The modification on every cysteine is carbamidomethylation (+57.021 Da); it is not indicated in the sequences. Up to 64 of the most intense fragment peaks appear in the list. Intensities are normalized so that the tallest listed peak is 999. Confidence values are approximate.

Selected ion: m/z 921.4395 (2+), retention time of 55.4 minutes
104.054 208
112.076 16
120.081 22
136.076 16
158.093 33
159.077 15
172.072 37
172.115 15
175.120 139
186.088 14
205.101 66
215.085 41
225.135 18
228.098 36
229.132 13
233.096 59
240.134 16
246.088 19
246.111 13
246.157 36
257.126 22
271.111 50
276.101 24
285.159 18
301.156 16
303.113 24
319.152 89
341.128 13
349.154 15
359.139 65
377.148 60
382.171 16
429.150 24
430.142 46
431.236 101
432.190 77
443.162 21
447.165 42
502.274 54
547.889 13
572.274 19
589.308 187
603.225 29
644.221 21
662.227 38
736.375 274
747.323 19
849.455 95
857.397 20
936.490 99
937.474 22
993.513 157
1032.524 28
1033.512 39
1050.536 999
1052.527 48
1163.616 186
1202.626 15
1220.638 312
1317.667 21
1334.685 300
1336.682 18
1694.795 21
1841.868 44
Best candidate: MTSGMNGLGGSIFSAGQAR
Certainty: high
Not ruled out: none
Modified residues: none; Elemental formula: C75H124N24O26S2; Monoisotopic mass: 1840.8560 Da; Mass error: +4.6 ppm; Share of listed intensity explained: 85%; Backbone bonds with an ion: 15 of 18; Measured neutral mass: 1840.864 Da
Peak annotations: imm. M (104.05); imm. F (120.08); y1-NH3 (158.09); internal SA (159.08); internal NG (172.07); y1 (175.12); internal GQ (186.09); a2 (205.10); b2-H2O (215.09); internal TSG-H2O (228.10); y2-NH3 (229.13); b2 (233.10); internal TSG (246.11); y2 (246.16); internal AGQ (257.13); internal SGM (276.10); internal NGL (285.16); internal GMN (303.11); a4 (349.15); b4-H2O (359.14); b4 (377.15); y4 (431.24); y5 (502.27); y6-NH3 (572.27); y6 (589.31); b7-NH3 (662.23); y7 (736.38); y8 (849.46); y9 (936.49); y10 (993.51); y11-H2O (1032.52); y11-NH3 (1033.51); y11 (1050.54); y12 (1163.62); y13-H2O (1202.63); y13 (1220.64); y14-NH3 (1317.67); y14 (1334.69); precursor (1841.87)

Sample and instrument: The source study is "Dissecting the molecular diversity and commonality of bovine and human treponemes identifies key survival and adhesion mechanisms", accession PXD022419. Recorded for this sample: material: cell pellet. The protein sample was treated with trypsin for digestion. What were the spectra measured on? Q Exactive.